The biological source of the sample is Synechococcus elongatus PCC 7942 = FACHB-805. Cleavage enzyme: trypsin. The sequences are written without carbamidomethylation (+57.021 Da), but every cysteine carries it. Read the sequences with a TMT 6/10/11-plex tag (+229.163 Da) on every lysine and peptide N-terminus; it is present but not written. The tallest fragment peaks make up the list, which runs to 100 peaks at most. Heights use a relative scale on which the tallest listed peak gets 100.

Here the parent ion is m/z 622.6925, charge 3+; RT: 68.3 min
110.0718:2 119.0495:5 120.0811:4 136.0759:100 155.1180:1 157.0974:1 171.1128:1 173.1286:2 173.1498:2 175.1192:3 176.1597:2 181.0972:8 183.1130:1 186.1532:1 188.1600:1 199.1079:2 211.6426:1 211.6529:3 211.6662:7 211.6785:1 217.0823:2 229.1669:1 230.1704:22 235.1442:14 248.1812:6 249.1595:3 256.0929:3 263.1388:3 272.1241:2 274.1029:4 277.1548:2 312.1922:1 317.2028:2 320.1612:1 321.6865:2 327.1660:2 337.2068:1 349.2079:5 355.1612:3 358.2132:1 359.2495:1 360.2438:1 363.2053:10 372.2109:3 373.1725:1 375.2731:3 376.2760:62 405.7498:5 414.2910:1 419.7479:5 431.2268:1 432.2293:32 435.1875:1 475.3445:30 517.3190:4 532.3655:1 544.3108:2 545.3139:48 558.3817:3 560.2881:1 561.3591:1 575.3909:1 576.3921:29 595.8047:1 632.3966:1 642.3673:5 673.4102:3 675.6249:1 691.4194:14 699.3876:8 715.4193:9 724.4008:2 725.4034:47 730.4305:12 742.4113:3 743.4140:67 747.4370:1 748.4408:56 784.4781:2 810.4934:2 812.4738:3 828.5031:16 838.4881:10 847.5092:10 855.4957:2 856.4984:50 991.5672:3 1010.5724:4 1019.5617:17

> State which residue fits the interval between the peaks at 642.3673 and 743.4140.
For a gap of 101.0467, the match is threonine (T), with residue mass 101.0477.

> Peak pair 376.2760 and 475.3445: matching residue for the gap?
A residue mass of 99.0684, that of valine (V), matches the observed gap of 99.0685.

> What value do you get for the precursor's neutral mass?
1865.056 Da, i.e. (m/z − 1.00728) × 3.

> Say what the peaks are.
136.0759	imm Y
157.0974	VG internal
171.1128	PT-CO internal
181.0972	PT-H2O internal
199.1079	PT internal
217.0823	DT internal
230.1704	whole tag
235.1442	YV-CO internal
249.1595	IY-CO internal
256.0929	GDT-H2O internal
263.1388	YV internal
272.1241	VGD internal
274.1029	GDT internal
277.1548	IY internal
312.1922	LPT internal
317.2028	b1
320.1612	YVG internal
337.2068	y4-H2O^2
359.2495	y1-NH3
373.1725	VGDT internal
376.2760	y1
432.2293	b2
435.1875	YVGD internal
475.3445	y2
517.3190	a3
545.3139	b3
558.3817	y3-H2O
576.3921	y3
642.3673	b4
673.4102	y4-H2O
691.4194	y4
715.4193	a5
725.4034	b5-H2O
730.4305	y5-H2O
743.4140	b5
748.4408	y5
828.5031	a6
838.4881	b6-H2O
847.5092	y6
856.4984	b6
991.5672	a7
1010.5724	y7
1019.5617	b7

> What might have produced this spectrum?
SDLPTIYVGDTVK
Reliability: very high
Other candidates: -

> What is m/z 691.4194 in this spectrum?
m/z 691.4194 = y4; the last 4 residues (DTVK), charge 1+.

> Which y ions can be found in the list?
y1, y2, y3, y4, y5, y6 and y7.

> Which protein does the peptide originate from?
Large ribosomal subunit protein bL19 (rplS, Q31K48), residues 17 to 29.